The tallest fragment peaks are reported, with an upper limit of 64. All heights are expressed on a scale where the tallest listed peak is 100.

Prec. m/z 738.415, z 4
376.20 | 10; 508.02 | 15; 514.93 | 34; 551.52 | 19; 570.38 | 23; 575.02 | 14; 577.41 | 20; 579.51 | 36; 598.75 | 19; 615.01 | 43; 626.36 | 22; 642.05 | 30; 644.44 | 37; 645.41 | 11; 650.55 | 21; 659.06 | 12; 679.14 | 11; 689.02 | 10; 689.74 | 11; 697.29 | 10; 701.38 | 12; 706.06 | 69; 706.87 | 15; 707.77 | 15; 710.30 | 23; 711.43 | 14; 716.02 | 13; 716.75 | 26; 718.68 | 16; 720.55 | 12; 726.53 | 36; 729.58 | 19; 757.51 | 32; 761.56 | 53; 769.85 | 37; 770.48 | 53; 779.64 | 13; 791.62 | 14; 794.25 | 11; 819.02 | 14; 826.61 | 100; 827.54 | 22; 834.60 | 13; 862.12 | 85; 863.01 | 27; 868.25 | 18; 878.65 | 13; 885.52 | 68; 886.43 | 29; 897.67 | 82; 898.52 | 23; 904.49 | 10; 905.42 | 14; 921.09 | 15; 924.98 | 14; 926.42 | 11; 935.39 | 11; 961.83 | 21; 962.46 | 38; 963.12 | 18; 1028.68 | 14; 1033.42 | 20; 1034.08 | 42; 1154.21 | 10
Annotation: {"577.41": "y7++", "626.36": "b4-H2O", "642.05": "y14+++ or y8++", "644.44": "b4", "650.55": "b10++", "706.06": "y9++", "757.51": "b5", "769.85": "y10++ or y17+++", "826.61": "y11++", "862.12": "y12++", "885.52": "b6", "886.43": "b6 isotope", "897.67": "y13++", "962.46": "y14++", "1028.68": "b7"}
Proposed peptide: [+229.1629]-LEATLQE[+14.0157]EAAIQQEHLEELK[+229.1629]R (prob. 85%); alternatively [+229.1629]-LEATLQEE[+14.0157]AAIQQEHLEELK[+229.1629]R (prob. 5%)
Modified residues: a TMT 6/10/11-plex tag on the N-terminus, methylation on E7 and a TMT 6/10/11-plex tag on K20; Calculated monoisotopic mass: 2949.6177 Da; Organism: Mus musculus; Order not shown by the fragments: L1-T4, I11-Q12, Q13-E14, H15-R21

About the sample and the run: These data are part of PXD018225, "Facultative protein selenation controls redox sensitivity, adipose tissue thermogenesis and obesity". This one is from Mus musculus. Digestion protease: trypsin. Fragmentation by CID; spectra measured on LTQ Orbitrap Velos. Fragment tolerance: 0.5 m/z.